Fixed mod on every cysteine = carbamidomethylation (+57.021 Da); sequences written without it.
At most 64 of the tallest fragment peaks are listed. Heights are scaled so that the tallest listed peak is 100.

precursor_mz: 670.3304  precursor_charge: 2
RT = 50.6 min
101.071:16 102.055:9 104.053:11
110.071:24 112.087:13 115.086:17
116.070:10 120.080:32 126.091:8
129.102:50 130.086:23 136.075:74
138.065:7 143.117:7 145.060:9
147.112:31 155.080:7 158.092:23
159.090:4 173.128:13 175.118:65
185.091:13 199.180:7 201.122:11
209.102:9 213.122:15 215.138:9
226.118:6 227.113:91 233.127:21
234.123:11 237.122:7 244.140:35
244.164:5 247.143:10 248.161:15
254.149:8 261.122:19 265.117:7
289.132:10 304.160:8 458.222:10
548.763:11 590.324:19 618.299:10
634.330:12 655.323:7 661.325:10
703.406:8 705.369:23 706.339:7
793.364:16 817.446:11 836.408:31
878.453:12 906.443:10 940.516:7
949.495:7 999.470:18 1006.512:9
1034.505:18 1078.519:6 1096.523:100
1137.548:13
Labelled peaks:
101.071  immonium Q
104.053  immonium M
112.087  immonium R-NH3
136.075  immonium Y
158.092  y1-NH3
173.128  int SL-CO
175.118  y1
201.122  int SL
227.113  b2-NH3
233.127  int PY-CO
244.140  b2
261.122  int PY
289.132  y2-NH3
548.763  y9 2+
618.299  y10-NH3 2+
634.330  y5
661.325  prec-H2O 2+
705.369  y6
793.364  b7
836.408  y7
878.453  a8
906.443  b8
999.470  y8
1006.512  a9
1034.505  b9
1078.519  y9-H2O
1096.523  y9
ID: SRPYMASLQMR
Posterior probability: 0.99
Monoisotopic mass: 1338.6537 Da
Precursor mass error: -5.5 ppm
Protein match: Myeloblastin (PRTN3, P24158)
Organism: Homo sapiens
Neutral mass: 1338.646 Da
Specificity: one end was not made by the enzyme
Order taken from the database: S1-R2

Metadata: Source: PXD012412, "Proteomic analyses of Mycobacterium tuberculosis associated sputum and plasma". The study's record names Mycobacterium tuberculosis and Homo sapiens. Sample conditions: extract: FASP tryptic digest. The proteins were cleaved with trypsin. Acquisition details: instrument Q Exactive, fragmentation HCD.